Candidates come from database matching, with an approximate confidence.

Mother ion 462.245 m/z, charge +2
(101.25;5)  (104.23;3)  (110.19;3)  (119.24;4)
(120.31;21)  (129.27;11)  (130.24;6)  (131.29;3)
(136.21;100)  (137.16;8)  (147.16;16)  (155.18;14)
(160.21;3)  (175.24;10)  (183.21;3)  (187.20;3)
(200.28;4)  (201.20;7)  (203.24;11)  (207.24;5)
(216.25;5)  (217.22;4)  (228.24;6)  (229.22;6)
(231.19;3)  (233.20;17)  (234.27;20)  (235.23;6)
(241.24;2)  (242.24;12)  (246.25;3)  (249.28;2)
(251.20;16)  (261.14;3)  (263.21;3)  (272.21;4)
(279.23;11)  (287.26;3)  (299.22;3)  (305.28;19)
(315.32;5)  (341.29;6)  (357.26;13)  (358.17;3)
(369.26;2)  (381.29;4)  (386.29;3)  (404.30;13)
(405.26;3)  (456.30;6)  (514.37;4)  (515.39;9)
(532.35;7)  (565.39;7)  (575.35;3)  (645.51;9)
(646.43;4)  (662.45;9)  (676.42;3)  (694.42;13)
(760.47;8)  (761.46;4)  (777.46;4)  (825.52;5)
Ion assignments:
147.16 → y1
234.27 → y2
305.28 → y3
404.30 → y4
532.35 → y5
645.51 → y6
760.47 → y7
279.23 → b2
777.46 → b7
216.25 → y2-18
287.26 → y3-18
386.29 → y4-18
514.37 → y5-18
515.39 → y5-17
261.14 → b2-18
251.20 → a2
662.45 → a6
405.26 → y4 M+1
646.43 → y6 M+1
761.46 → y7 M+1
Plausible peptides:
1. YDIQVASK (prob. 99%)
PTMs: none
Formula: C41H66N10O14
Calculated monoisotopic mass: 922.4760 Da
Cleavages seen: 7 of 7
Protein match: Apolipophorins (LOC408961, A0A7M7SQ18)
Protein's organism: Apis mellifera
Residues the ladder does not order: none

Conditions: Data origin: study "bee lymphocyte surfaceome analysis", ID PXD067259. Derived from Apis mellifera. Sample conditions: material: hemocytes; extract: cell-surface tryptic shaving peptides. The peptides come from proteins digested with trypsin. Peptides were fragmented with HCD and the spectra were recorded on Orbitrap Exploris 240. Fragment masses are of low resolution, good to about 0.5 m/z.